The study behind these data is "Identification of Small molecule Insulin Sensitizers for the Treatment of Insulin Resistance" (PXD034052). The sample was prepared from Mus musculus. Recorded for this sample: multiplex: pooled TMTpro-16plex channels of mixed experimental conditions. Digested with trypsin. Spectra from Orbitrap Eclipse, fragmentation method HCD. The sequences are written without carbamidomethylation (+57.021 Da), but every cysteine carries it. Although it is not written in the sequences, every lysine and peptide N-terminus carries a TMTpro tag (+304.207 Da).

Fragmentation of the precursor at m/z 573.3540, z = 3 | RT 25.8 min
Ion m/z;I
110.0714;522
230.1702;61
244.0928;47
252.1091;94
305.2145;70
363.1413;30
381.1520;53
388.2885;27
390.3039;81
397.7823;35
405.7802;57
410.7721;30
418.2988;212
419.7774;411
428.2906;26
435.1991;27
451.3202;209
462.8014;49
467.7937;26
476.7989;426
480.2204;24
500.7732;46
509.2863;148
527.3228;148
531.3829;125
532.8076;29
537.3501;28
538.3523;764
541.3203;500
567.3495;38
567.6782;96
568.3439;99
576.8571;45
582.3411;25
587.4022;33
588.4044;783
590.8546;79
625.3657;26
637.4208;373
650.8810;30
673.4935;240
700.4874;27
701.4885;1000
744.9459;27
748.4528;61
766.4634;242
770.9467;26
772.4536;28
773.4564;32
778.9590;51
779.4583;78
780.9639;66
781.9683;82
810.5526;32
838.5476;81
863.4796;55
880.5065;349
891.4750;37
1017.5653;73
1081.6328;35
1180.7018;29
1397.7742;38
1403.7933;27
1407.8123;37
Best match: ILGIHNEVSK
Probability: 0.99
Formula: C65[13C]14H134N16[15N]4O21; Precursor mass error: +1.1 ppm; Matched intensity: 86%; From protein: Alpha-actinin-1 (Actn1, Q7TPR4); Taxon: Mus musculus; Neutral mass: 1717.040 Da; Peptide ends: one end was not made by the enzyme; Order not shown by the fragments: none
Fragment ions:
y1 +K 451.3202
y2 +S 538.3523
y3 +V 637.4208
y4 +E 766.4634
y5 +N 880.5065
y6 +H 1017.5653
y6^2+ 509.2863
y9^2+ +LGI 650.8810
b1 +I 418.2988
b2 +L 531.3829
b3 +G 588.4044
b4 +I 701.4885
b5 +H 838.5476
b5^2+ 419.7774
b6^2+ +N 476.7989
b7 +E 1081.6328
b7^2+ 541.3203
b8 +V 1180.7018
b8^2+ 590.8546
y4-18 748.4528
y5-17 863.4796
y6-17^2+ 500.7732
b5-18^2+ 410.7721
b6-18^2+ 467.7937
b7-17^2+ 532.8076
b8-17^2+ 582.3411
b9-18^2+ 625.3657
a1 390.3039
a4 673.4935
a5 810.5526
precursor-18^3+ 567.3495
precursor-17^3+ 567.6782
int. NE 244.0928
int. HN 252.1091
int. HNE-18 363.1413
int. HNE 381.1520
int. HNEV 480.2204
immonium H 110.0714
cleaved tag 305.2145